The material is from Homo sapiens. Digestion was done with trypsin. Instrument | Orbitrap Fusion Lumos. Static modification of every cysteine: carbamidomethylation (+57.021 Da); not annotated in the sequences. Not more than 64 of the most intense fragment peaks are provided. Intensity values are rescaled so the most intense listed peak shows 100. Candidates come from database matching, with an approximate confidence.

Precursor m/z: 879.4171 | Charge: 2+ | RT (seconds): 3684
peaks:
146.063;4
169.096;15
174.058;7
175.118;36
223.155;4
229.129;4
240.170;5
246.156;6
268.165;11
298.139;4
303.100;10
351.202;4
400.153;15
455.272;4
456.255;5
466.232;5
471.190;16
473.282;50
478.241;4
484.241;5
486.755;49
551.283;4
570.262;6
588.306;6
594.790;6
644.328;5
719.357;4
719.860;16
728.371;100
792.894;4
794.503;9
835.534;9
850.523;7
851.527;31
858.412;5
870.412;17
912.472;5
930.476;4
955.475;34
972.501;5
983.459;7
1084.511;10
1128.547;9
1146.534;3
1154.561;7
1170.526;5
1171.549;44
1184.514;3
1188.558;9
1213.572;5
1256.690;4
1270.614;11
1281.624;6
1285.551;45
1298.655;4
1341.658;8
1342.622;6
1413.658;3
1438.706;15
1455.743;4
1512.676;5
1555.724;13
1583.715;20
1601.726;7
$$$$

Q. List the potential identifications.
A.
  (ac)-MEPAVSEPMRDQVAR: 99%

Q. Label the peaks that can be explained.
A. 728.371: y13(2+) | 473.282: y4 | 486.755: y8(2+) | 1285.551: b11 | 1171.549: y10-NH3 | 175.118: y1 | 955.475: y8-NH3 | 1583.715: b14 | 870.412: prec-H2O(2+) | 471.190: b4 | 719.860: y13-NH3(2+) | 169.096: int PA | 400.153: b3 | 1438.706: y13-NH3 | 1555.724: a14 | 1270.614: y11-NH3 | 268.165: int PAV | 1084.511: y9-NH3 | 303.100: b2 | 1341.658: y12-NH3 | 174.058: b1 | 570.262: b5 | 246.156: y2 | 594.790: y10(2+) | 588.306: y5 | 1512.676: b13 | 972.501: y8 | 484.241: int PAVSE | 456.255: y4-NH3 | 644.328: y11(2+) | 1170.526: b10 | 719.357: y13-H2O(2+) | 455.272: y4-H2O | 792.894: y14(2+) | 478.241: y8-NH3(2+) | 298.139: int EPA | 1455.743: y13 | 229.129: y2-NH3 | 551.283: y9(2+) | 146.063: a1

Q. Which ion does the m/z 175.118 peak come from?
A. For m/z 175.118, the assignment is y1: the last residue (R), charge 1+.

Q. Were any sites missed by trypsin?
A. Missed sites: 1, after R10.

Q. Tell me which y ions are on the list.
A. y1, y2, y4, y5, y8, y9, y10, y11, y13 and y14.